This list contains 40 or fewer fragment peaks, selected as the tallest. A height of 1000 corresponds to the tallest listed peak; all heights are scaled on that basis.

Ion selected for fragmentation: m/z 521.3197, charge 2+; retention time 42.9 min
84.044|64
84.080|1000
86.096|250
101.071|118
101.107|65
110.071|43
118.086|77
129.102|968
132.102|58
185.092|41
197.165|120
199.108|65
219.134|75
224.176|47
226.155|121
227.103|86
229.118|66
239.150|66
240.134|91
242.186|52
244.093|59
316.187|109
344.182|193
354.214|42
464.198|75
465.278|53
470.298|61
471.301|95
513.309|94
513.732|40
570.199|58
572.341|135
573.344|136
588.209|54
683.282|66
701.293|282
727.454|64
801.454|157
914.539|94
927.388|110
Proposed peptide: KLLDQKPSL
Assignment confidence: medium, 75%
Alternatives: KLDIPKQSI, very low, 20%
Neutral mass: 1040.625 Da
Annotated peaks, assuming the first:
- immonium Q-NH3, 84.044
- immonium K-NH3, 84.080
- immonium L/I, 86.096
- immonium Q, 101.071
- a1, 101.107
- y1, 132.102
- y2, 219.134
- b2-H2O, 224.176
- b2, 242.186
- y3, 316.187
- b4, 470.298
- y5, 572.341

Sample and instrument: Taxon: Homo sapiens. Recorded for this sample: run type: fraction series; strain: SK-N-MC expressing HLA-A*02:01; material: cells; health: Ewing sarcoma; treatment: interferon gamma; dose: 100 IU/mL; time: 24 h; extract: HLA class I peptides (bb7.2 immunoprecipitation); fraction: 6. The analysis was done without digesting the sample with a protease. Instrument and fragmentation method: Orbitrap Fusion, HCD.